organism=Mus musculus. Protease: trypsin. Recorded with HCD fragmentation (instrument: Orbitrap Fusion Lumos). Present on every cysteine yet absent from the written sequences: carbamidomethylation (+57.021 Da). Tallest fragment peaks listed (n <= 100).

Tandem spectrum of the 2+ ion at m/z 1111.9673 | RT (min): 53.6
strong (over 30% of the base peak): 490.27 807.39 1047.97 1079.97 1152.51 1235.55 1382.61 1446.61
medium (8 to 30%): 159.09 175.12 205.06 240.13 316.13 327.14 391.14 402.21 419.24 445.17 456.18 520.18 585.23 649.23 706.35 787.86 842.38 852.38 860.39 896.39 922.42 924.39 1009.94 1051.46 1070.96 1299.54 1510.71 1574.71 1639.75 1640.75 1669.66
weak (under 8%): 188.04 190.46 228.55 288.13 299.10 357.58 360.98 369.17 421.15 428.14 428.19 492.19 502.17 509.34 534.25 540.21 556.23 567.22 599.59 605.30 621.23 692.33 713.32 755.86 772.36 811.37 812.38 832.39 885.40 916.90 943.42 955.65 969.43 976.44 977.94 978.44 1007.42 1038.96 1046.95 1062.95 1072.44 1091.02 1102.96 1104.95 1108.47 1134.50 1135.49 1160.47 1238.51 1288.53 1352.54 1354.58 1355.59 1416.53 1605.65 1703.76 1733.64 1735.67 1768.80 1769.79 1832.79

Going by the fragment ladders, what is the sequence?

The precursor, m/z 1111.9673 with charge state 2+, has neutral mass 2221.920 Da.

The y ladder begins at 19.018 (water plus a proton) and is read from the C-terminus:
y1 175.12: +156.10 = R
y3 419.24: +244.12 = a mass that would fit F + P, or L/I + M
y4 490.27: +71.03 = A
y5 605.30: +115.03 = D
y6 706.35: +101.05 = T
y7 807.39: +101.04 = T
y8 922.42: +115.03 = D
y9 1051.46: +129.04 = E
y10 1152.51: +101.05 = T
y11 1299.54: +147.03 = M(+15.99)
y12 1446.61: +147.07 = F
y13 1574.71: +128.10 = K
y14 1703.76: +129.05 = E
y15 1832.79: +129.03 = E
Delta mass, final y ion to intact peptide (MH+): 390.14 = residues not identified by this step

Start at 1.007 (a proton) and follow the b series from the N-terminus:
b2 205.06: +204.05 = a mass that would fit G + M(+15.99)
b3 391.14: +186.08 = W
b4 520.18: +129.04 = E
b5 649.23: +129.05 = E
b7 924.39: +275.16 = a mass that would fit F + K
b ion 1416.53: +492.14 = residues not identified by this step

Sequence with mass gaps: {204.05}WEEKFM(+15.99)TEDTTDA{244.12}R.

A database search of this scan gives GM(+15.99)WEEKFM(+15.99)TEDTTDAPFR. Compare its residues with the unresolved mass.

The gap of 204.05 is GM(+15.99), calculated 204.057.
The gap of 244.12 is PF, calculated 244.121.
Calculated mass 2221.930 Da; observed 2221.920 Da.

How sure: 99%
Fragment ions:
490.27 → y4
1079.97 → p-CH4SO 2+
1382.61 → y12-CH4SO
1235.55 → y11-CH4SO
807.39 → y7
1152.51 → y10
1446.61 → y12
419.24 → y3
1299.54 → y11
1510.71 → y13-CH4SO
922.42 → y8
1051.46 → y9
860.39 → b7-CH4SO
445.17 → int(WEE)
316.13 → int(WE)
159.09 → imm W
391.14 → b3
205.06 → b2
787.86 → y13 2+
585.23 → b5-CH4SO
924.39 → b7
706.35 → y6
1640.75 → y14-CH4SO M+1
1574.71 → y13
1669.66 → b14-CH4SO
327.14 → b3-CH4SO
402.21 → y3-NH3
520.18 → b4
1009.94 → y16 2+
1639.75 → y14-CH4SO
649.23 → b5
852.38 → y14 2+
456.18 → b4-CH4SO
175.12 → y1
896.39 → a7
1703.76 → y14
1007.42 → b8-CH4SO
1102.96 → p-H2O 2+
978.44 → y16-CH4SO 2+ M+1
605.30 → y5
1416.53 → b11
621.23 → a5
1352.54 → b11-CH4SO
1135.49 → y10-NH3
1832.79 → y15
1769.79 → y15-CH4SO M+1
755.86 → y13-CH4SO 2+
916.90 → y15 2+
492.19 → a4
1768.80 → y15-CH4SO
1108.47 → b9-CH4SO
977.94 → y16-CH4SO 2+
713.32 → b6-CH4SO
502.17 → b4-H2O
1134.50 → y10-H2O
288.13 → int(WE-CO)
534.25 → int(EEKF)